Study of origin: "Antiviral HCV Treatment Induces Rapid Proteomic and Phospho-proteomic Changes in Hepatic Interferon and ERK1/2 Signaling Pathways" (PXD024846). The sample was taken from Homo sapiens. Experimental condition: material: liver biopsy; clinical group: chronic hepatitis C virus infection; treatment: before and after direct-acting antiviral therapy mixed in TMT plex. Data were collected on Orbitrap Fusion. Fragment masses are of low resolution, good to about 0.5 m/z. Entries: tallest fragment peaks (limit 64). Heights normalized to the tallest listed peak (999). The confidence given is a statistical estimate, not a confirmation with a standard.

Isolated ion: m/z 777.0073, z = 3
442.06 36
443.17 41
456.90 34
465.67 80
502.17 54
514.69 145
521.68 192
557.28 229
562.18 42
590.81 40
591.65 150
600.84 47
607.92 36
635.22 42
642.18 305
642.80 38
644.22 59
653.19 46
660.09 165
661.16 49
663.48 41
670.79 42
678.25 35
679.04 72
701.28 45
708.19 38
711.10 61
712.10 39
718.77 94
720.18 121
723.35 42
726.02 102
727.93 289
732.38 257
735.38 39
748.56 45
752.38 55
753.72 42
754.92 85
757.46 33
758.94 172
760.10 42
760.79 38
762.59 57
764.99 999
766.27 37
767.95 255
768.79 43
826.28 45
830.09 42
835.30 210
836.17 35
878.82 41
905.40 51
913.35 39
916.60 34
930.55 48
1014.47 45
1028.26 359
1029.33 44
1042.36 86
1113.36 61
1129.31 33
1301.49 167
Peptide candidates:
- (tmt)-EM(ox)FPYEASTPTGISAS(ph)C(cam)R, probability 90%
- (tmt)-EM(ox)FPYEASTPTGIS(ph)ASC(cam)R, probability 5%
Modified residues: a TMT 6/10/11-plex tag on the N-terminus, oxidation on M2, phosphorylation on S16 and carbamidomethylation on C17
Elemental formula: C93[13C]4H151N23[15N]O36PS2
Calculated monoisotopic mass: 2328.0006 Da
Precursor error: -0.2 ppm
Matched intensity: 42%
Bonds covered: 9 of 17
Source protein: Lamina-associated polypeptide 2, isoforms beta/gamma (TMPO, P42167)
Species: Homo sapiens
Neutral mass: 2328.000 Da
Stretches of unproven order: E1-F3, P4-Y5, P10-I13, S16-R18
Annotation (first sequence): 502.17 y3, 660.09 y5, 1028.26 y9, 514.69 y9++, 1129.31 y10, 644.22 y12++, 653.19 b3, 913.35 b5, 1042.36 b6, 521.68 b6++, 1113.36 b7, 557.28 b7++, 1301.49 b9, 835.30 b13++, 878.82 b14++, 562.18 y5-H3PO4, 465.67 y9-H3PO4++, 642.18 b9-H2O++, 732.38 y7-H3PO4 or b4-H2O, 661.16 y5 isotope, 1029.33 y9 isotope